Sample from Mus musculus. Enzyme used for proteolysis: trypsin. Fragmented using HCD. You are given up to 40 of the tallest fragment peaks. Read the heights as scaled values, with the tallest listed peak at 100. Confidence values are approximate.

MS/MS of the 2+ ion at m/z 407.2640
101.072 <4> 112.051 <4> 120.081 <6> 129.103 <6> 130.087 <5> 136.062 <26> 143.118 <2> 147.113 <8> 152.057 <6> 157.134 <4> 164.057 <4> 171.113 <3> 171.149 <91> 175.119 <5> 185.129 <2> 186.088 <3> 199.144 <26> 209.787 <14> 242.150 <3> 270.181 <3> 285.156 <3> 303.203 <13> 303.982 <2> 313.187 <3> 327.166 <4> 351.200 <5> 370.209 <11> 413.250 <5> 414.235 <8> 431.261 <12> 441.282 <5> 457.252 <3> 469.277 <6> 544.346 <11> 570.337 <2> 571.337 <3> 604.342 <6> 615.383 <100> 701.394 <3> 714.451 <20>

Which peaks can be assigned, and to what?
y6 615.383
a2 171.149
b2 199.144
y7 714.451
y3 303.203
y4 431.261
int. AIQG 370.209
y5 544.346
y4-NH3 414.235
y1 147.113
y1-H2O 129.103
y1-NH3 130.087
y4-H2O 413.250
int. AI-CO 157.134
immonium Q 101.072
int. AIQ 313.187
int. VA 171.113
int. QGV 285.156
int. IQ 242.150
b3 270.181
int. QG 186.088
int. VA-CO 143.118
int. AI 185.129

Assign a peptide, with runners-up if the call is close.
- VVAIQGVK [99%]

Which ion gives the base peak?
The peak at m/z 615.383 is the ion y6, which here means the last 6 residues (AIQGVK), charge 1+.